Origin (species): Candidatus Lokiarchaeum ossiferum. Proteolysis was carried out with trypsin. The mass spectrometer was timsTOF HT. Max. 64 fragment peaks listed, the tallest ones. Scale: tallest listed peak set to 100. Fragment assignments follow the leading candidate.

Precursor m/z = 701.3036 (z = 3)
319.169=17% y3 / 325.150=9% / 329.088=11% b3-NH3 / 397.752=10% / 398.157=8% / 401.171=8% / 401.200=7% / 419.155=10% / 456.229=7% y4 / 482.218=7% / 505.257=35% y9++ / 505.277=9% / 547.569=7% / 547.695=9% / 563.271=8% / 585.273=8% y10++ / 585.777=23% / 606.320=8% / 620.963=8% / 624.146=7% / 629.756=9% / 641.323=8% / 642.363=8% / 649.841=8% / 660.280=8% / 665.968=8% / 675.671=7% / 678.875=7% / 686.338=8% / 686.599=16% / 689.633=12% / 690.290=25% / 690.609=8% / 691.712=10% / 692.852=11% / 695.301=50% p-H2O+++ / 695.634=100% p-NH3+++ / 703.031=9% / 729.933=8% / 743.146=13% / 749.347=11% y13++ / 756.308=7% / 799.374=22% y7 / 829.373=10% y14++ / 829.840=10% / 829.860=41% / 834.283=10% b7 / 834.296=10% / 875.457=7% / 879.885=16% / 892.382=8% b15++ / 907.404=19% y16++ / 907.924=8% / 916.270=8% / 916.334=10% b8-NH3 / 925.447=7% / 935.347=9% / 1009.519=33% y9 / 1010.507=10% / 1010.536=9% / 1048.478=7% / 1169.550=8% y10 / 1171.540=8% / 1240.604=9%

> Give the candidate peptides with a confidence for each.
1. QC[Carbamidomethyl]GVC[Carbamidomethyl]NDVC[Carbamidomethyl]PISQQHGSR - 99%

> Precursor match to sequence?
m/z (calc) = 701.3035; error = +0.1 ppm.

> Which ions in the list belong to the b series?
b7 and b15.

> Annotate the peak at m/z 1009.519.
What appears at m/z 1009.519 is y9, namely the last 9 residues (PISQQHGSR), charge 1+.